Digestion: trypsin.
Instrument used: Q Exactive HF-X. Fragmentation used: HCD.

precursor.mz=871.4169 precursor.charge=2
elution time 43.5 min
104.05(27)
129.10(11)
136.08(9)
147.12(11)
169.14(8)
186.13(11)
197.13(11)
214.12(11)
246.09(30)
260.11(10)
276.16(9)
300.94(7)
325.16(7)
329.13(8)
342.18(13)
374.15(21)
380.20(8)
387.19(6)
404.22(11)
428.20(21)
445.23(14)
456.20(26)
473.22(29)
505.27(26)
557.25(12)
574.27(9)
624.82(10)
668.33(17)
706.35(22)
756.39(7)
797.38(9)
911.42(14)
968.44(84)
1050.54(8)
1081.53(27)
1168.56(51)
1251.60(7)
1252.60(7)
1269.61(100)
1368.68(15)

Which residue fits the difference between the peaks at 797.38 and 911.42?
Peak-to-peak difference 114.04; matches asparagine (N), residue mass 114.04.

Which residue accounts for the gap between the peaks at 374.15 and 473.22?
With a residue mass of 99.07, valine (V) matches the gap of 99.07.

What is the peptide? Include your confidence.
GAMNVTSLGNEYTQEK
Probability: 0.99

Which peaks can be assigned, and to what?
[(104.05, "imm M"), (129.10, "y1-H2O"), (136.08, "imm Y"), (147.12, "y1"), (186.13, "NV-CO internal"), (214.12, "NV internal"), (246.09, "MN internal"), (260.11, "b3"), (276.16, "y2"), (374.15, "b4"), (387.19, "y3-NH3"), (404.22, "y3"), (445.23, "a5"), (456.20, "b5-NH3"), (473.22, "b5"), (505.27, "y4"), (557.25, "b6-NH3"), (574.27, "b6"), (668.33, "y5"), (797.38, "y6"), (911.42, "y7"), (968.44, "y8"), (1081.53, "y9"), (1168.56, "y10"), (1251.60, "y11-H2O"), (1252.60, "y11-H2O M+1"), (1269.61, "y11"), (1368.68, "y12")]